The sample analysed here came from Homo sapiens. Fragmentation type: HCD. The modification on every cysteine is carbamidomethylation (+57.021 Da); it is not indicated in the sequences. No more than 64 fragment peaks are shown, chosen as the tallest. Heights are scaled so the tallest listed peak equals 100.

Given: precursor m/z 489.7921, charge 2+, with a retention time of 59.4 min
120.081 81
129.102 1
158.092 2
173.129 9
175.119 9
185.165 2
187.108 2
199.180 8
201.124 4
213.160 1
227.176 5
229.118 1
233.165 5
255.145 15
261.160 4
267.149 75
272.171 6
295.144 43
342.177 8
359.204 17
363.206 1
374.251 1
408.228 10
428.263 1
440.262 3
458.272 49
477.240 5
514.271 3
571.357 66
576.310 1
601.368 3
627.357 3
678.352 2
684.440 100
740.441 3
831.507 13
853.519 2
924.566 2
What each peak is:
y1 175.119
y2 272.171
y3 359.204
y4 458.272
y5 571.357
y6 684.440
y7 831.507
b2 295.144
b3 408.228
y1-17 158.092
y2-17 255.145
y3-17 342.177
y4-18 440.262
a2 267.149
internal LV-28 185.165
internal VS 187.108
internal LL-28 199.180
internal LV 213.160
internal LL 227.176
internal FL-28 233.165
internal FL 261.160
immonium F 120.081
What it could be:
#1 FFLLVSPR 0.99
Theoretical neutral mass: 977.5698 Da
Mass error: -0.2 ppm
Backbone bonds with an ion: 7 of 7
Organism: Homo sapiens
Residues the ladder does not order: none